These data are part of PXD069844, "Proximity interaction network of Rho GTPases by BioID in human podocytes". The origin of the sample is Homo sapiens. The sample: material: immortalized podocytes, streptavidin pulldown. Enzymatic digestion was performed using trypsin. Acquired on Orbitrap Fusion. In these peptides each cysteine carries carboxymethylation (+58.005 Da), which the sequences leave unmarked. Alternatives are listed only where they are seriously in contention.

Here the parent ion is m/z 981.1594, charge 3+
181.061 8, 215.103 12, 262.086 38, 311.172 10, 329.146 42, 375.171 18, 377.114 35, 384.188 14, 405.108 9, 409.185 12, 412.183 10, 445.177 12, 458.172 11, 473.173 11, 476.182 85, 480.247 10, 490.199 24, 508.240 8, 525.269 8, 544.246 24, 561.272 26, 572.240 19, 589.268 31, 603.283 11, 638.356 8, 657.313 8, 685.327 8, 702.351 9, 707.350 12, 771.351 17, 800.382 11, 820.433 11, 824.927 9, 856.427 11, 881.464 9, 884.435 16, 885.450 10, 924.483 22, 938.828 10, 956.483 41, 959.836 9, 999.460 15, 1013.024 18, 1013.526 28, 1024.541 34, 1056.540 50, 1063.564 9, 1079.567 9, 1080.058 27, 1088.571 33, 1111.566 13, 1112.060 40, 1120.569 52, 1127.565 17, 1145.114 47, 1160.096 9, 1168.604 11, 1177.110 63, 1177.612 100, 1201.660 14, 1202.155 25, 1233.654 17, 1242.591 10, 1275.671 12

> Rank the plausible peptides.
1. VDNM[Oxidation]IIQSISLLDQLDKDINTFSM[Oxidation]R | near certain

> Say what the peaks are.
[(409.185, "y3+"), (657.313, "y5+"), (771.351, "y6+"), (884.435, "y7+"), (999.460, "y8+"), (1127.565, "y9+"), (1242.591, "y10+"), (856.427, "y14++"), (956.483, "y16++"), (1013.024, "y17++"), (1056.540, "y18++"), (1120.569, "y19++"), (1177.110, "y20++"), (1233.654, "y21++"), (215.103, "b2+"), (329.146, "b3+"), (476.182, "b4+"), (589.268, "b5+"), (702.351, "b6+"), (707.350, "y6-CH4SO+"), (820.433, "y7-CH4SO+"), (1063.564, "y9-CH4SO+"), (924.483, "y16-CH4SO++"), (1024.541, "y18-CH4SO++"), (1088.571, "y19-CH4SO++"), (1111.566, "y19-H2O++"), (1112.060, "y19-NH3++"), (1145.114, "y20-CH4SO++"), (1168.604, "y20-NH3++"), (1201.660, "y21-CH4SO++"), (412.183, "b4-CH4SO+"), (458.172, "b4-H2O+"), (525.269, "b5-CH4SO+"), (572.240, "b5-NH3+"), (638.356, "b6-CH4SO+"), (685.327, "b6-NH3+"), (561.272, "a5+"), (959.836, "precursor-CH4SO+++"), (262.086, "NM[Oxidation] internal"), (375.171, "NM[Oxidation]I internal"), (377.114, "DNM[Oxidation] internal"), (490.199, "DNM[Oxidation]I internal"), (1013.526, "y17++ M+1"), (1177.612, "y20++ M+1"), (1202.155, "y21-CH4SO++ M+1")]

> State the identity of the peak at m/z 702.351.
The signal at m/z 702.351 corresponds to b6+, namely the first 6 residues (VDNMII), charge 1+.

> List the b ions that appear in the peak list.
b2, b3, b4, b5 and b6.

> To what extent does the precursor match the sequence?
The theoretical m/z is 981.1597, which gives an error of -0.3 ppm.

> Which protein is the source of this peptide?
Nucleolar protein 56 (NOP56, O00567), residues 164 to 188.